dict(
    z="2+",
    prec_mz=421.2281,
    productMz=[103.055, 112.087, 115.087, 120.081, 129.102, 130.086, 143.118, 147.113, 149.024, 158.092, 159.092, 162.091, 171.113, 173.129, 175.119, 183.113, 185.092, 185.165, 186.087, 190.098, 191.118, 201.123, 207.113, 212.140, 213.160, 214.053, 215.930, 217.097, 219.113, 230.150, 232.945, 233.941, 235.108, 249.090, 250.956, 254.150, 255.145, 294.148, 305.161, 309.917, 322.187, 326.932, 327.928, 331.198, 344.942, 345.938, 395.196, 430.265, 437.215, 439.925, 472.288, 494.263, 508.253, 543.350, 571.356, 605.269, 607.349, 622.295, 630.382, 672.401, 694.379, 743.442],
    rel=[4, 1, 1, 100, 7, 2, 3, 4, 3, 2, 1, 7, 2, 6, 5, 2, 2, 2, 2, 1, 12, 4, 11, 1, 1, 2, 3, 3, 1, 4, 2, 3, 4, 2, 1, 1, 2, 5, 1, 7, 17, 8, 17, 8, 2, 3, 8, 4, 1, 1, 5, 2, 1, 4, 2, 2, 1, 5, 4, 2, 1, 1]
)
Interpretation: FSLVTM(+15.99)K
Reliability: high
Calculated mass: 840.4415 Da
Mass error: +0.1 ppm
Bonds covered: 6 of 6
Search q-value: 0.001
Matched peaks:
120.081,Imm-F
129.102,y1-H2O
130.086,y1-NH3
147.113,y1
173.129,int SL-CO
183.113,int SL-H2O
185.165,int LV-CO
201.123,int SL
207.113,a2
213.160,int LV
217.097,b2-H2O
230.150,y2-CH4SO
235.108,b2
249.090,int TM(+15.99)
294.148,y2
331.198,y3-CH4SO
395.196,y3
430.265,y4-CH4SO
494.263,y4
543.350,y5-CH4SO
607.349,y5
630.382,y6-CH4SO
694.379,y6

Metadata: Species: Rattus norvegicus. Sample conditions: method: nanoLC-MS/MS, data-dependent acquisition, label-free. The proteins had been digested by trypsin.